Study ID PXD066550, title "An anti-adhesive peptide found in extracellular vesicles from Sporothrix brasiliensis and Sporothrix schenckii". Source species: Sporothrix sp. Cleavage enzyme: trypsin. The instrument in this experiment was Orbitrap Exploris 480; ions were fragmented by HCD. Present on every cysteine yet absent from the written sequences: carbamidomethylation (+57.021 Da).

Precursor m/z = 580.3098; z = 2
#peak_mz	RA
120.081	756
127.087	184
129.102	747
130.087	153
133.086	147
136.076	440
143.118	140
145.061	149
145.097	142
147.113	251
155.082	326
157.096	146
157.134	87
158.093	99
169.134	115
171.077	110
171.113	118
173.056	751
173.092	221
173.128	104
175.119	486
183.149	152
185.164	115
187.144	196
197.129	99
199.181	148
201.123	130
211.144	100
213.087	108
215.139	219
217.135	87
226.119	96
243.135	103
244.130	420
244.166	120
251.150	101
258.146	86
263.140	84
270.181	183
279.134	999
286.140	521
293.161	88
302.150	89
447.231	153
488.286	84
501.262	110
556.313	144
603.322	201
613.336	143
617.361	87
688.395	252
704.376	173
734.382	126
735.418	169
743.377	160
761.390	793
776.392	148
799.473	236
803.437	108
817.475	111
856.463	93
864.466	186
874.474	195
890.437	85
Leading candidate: (carb)-ELLGTGVSGGAR
Reliability: highly likely, 90%
Molecular formula: C47H82N16O18; Monoisotopic mass: 1158.5993 Da; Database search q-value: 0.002; Protein match: Uncharacterized protein (SEUCBS140593_001278, A0ABP0AXB4); Position in protein: 565-576; Neutral mass: 1158.605 Da; Residues whose order the peaks leave open: G4-T5, G6-V7, S8-A11
Marked peaks: 761.390 is y9, 173.056 is b1, 286.140 is b2, 175.119 is y1, 244.130 is GVS internal, 603.322 is y7, 874.474 is y10, 743.377 is y9-18, 447.231 is y5, 145.061 is a1, 158.093 is y1-17, 226.119 is GVS-18 internal, 856.463 is y10-18, 293.161 is y7-18^2, 258.146 is a2